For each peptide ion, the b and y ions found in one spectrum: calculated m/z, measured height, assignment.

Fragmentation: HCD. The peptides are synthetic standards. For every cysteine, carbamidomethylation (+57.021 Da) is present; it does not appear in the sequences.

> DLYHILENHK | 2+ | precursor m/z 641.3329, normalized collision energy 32
147.11 24 y1
229.12 33 b2
284.17 28 y2
392.18 6 b3
398.21 27 y3
445.75 100 y7²⁺
527.28 71 y8²⁺
529.24 91 b4
568.28 12 b9²⁺
583.82 13 y9²⁺
640.34 98 y5
642.32 49 b5
753.43 95 y6
755.41 20 b6
884.45 21 b7
890.48 60 y7
998.49 25 b8
1053.55 18 y8
1135.55 6 b9

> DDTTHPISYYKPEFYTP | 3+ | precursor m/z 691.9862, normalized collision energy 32
116.07 100 y1
217.12 16 y2
231.06 3 b2
332.11 2 b3
570.22 16 b5
667.27 1 b6
780.35 6 b7
847.89 3 b14²⁺
867.38 4 b8
929.42 2 b15²⁺
1030.45 4 b9
1193.51 7 b10
1321.61 1 b11

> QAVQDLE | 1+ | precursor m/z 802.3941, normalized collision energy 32
148.06 29 y1
200.10 52 b2
261.14 19 y2
299.17 100 b3
376.17 7 y3
427.23 18 b4
504.23 21 y4
542.26 20 b5
603.30 9 y5
655.34 10 b6